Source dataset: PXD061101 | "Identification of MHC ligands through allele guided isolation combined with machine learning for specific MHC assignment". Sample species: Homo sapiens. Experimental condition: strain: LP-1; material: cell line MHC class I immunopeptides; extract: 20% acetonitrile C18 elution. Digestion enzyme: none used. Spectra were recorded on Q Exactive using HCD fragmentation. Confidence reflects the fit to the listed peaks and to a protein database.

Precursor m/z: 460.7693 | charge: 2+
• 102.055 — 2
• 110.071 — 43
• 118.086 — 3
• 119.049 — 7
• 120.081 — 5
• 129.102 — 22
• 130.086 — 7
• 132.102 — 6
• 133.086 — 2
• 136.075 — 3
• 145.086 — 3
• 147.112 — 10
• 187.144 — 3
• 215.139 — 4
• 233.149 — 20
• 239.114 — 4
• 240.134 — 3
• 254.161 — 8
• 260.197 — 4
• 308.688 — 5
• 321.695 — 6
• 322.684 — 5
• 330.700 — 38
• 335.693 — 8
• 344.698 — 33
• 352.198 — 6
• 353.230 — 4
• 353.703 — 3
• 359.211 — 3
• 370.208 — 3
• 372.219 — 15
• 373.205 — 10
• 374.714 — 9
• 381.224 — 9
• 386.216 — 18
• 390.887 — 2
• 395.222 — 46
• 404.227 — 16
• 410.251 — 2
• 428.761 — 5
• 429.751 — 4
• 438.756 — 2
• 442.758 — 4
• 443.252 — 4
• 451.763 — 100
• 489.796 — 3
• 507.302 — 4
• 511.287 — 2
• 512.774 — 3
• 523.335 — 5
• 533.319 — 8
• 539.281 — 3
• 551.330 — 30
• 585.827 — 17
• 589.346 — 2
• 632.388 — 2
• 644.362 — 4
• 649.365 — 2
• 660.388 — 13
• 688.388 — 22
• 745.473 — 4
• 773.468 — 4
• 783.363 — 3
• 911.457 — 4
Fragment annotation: 132.102: y1 | 233.149: y2 | 370.208: y3 | 254.161: b2 | 353.230: b3 | 551.330: b5 | 688.388: b6 | 344.698: b6++ | 395.222: b7++ | 215.139: y2-H2O | 352.198: y3-H2O | 649.365: y6-H2O | 533.319: b5-H2O | 335.693: b6-H2O++ | 386.216: b7-H2O++ | 523.335: a5 | 451.763: p-H2O++ | 239.114: TH internal | 110.071: imm H
Likeliest peptide: PRVPTHTL (confident)
Monoisotopic mass: 919.5240 Da | Precursor mass error: +0.1 ppm | Bonds covered: 5 of 7 | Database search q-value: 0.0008 | Residues whose order the peaks leave open: P1-R2, P4-T5